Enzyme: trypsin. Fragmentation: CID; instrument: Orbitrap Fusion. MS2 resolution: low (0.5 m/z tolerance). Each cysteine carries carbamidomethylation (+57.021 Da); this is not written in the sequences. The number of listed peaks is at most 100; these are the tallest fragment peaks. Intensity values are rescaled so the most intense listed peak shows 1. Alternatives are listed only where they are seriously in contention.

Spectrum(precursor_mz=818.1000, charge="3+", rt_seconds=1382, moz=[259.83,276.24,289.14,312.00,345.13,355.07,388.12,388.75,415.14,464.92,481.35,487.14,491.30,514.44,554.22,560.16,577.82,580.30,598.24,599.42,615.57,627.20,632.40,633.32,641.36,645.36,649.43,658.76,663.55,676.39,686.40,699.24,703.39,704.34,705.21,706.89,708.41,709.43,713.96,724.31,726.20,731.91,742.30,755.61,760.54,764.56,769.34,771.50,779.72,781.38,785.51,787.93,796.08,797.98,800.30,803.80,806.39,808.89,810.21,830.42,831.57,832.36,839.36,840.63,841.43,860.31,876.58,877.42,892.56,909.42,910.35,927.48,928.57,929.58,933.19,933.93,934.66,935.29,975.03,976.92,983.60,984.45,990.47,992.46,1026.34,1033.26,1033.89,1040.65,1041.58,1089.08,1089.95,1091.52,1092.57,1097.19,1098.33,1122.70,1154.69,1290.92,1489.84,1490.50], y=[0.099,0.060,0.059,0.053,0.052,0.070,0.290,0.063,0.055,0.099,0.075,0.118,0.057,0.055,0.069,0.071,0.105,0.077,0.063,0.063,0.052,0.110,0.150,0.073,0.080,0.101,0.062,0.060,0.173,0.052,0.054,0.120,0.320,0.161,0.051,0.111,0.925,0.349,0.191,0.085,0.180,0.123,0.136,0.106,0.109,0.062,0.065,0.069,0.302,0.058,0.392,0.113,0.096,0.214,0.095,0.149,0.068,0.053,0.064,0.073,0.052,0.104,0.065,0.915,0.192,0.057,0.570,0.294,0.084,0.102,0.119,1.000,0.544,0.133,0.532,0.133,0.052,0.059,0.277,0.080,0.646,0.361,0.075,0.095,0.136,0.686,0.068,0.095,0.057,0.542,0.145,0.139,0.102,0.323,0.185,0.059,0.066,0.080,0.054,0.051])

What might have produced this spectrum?
VCQVTGKGPVTGNNISHANNKTR, 0.99

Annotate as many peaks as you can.
927.48,y8 or b9
840.63,y16(2+)
1033.26,y20(2+)
983.60,y19(2+)
1089.08,b21(2+)
933.19,y18(2+)
785.51,y22(3+)
1097.19,y21(2+)
703.39,y6
388.12,b3
797.98,b16-H2O(2+)
713.96,y13(2+)
663.55,y12(2+)
704.34,y6 13C
632.40,y5
731.91,y21(3+)
487.14,b4
706.89,b14(2+)
627.20,b6-H2O
577.82,y10(2+)
909.42,b9-H2O or y8-H2O
645.36,b6
259.83,y4(2+)
1040.65,y9
830.42,b8
633.32,y5 13C
1154.69,y10
276.24,y2
1041.58,y9 13C
686.40,y6-NH3

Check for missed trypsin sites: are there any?
Count: 2. Location: after K7 and K21.

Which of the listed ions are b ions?
b3, b4, b6, b8, b14 and b21.

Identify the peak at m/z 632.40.
The ion observed at m/z 632.40 is y5. It represents the last 5 residues (NNKTR), charge 1+.

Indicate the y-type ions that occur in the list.
y2, y4, y5, y6, y9, y10, y12, y13, y16, y18, y19, y20, y21 and y22.